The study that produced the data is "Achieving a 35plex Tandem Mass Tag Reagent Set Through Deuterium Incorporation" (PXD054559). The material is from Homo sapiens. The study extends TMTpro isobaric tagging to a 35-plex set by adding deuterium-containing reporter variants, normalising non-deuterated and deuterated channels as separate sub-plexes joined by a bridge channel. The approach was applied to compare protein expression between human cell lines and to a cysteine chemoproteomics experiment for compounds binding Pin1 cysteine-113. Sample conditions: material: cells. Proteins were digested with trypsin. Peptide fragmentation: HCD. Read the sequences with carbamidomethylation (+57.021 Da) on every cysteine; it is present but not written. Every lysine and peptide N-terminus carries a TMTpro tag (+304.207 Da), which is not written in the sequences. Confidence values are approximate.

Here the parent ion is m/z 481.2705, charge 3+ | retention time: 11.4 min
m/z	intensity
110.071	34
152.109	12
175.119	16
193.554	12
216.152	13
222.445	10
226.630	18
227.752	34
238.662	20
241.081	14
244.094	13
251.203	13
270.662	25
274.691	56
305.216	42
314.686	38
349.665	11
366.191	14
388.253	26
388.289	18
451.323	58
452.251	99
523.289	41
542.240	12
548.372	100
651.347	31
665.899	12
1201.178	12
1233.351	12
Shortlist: {"M(+15.99)AQENPK": 0.98}
Modified residues: oxidation on M1
Calculated mass: 1440.7892 Da
Mass error: +0.3 ppm
Matched intensity: 54%
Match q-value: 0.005
Neutral mass: 1440.790 Da
Peaks accounted for: 244.094 [int. EN], 274.691 [y2 2+], 305.216 [tag ion], 451.323 [y1], 452.251 [b1], 523.289 [b2], 548.372 [y2], 651.347 [b3]